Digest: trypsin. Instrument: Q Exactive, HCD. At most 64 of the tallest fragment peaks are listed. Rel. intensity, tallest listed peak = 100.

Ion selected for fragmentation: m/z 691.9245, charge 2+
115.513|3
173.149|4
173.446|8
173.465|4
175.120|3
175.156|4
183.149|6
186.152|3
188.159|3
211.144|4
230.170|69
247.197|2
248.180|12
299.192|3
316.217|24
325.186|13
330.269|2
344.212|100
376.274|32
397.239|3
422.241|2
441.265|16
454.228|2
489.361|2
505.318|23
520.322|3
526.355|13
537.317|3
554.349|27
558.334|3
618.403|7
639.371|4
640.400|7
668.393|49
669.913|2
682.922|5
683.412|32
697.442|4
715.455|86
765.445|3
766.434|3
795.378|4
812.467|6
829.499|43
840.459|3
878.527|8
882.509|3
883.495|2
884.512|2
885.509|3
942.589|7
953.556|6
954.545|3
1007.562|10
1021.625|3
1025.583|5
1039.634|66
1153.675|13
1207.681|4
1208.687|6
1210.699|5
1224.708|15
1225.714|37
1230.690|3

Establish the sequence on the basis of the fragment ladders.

The precursor's neutral mass is 1381.834 Da, given m/z 691.9245 and charge 2+.

The y-ion series, read from the C-terminus, with a start of 19.018 (water plus a proton):
y1 376.274: +357.256 = K(+229.16)
y2 505.318: +129.044 = E
y3 618.403: +113.085 = L/I
y4 715.455: +97.052 = P
y5 829.499: +114.044 = N
y6 942.589: +113.090 = L/I
y7 1039.634: +97.045 = P
What remains between the final y ion and the whole peptide (MH+)? 343.21 = N with the terminal +229.16

b ladder from the N-terminus, baseline proton = 1.007:
b1 344.212: +343.205 = N with the terminal +229.16
b2 441.265: +97.053 = P
b3 554.349: +113.084 = L/I
b4 668.393: +114.044 = N
b5 765.445: +97.052 = P
b6 878.527: +113.082 = L/I
b7 1007.562: +129.035 = E
From the end of the b ladder to the whole peptide (MH+, less water): 357.27 = K(+229.16)

Spectrum assigned to [TMT6plex]-NPINPIEK[TMT6plex] (calc. 1381.833 Da). Note that the steps do not separate L from I.

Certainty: 0.99
Explained peaks: y(1) (376.274), y(2) (505.318), y(3) (618.403), y(4) (715.455), y(5) (829.499), y(6) (942.589), y(7) (1039.634), y(7)^2 (520.322), b(1) (344.212), b(2) (441.265), b(3) (554.349), b(4) (668.393), b(5) (765.445), b(6) (878.527), b(7) (1007.562), y(4)-18 (697.442), y(5)-17 (812.467), y(7)-18 (1021.625), b(3)-17 (537.317), a(1) (316.217), a(3) (526.355), a(4) (640.400), precursor-18^2 (682.922), precursor-17^2 (683.412), PI-28 internal (183.149), PI internal (211.144), PIN internal (325.186), PINP internal (422.241), NPIE internal (454.228), cleaved tag (230.170)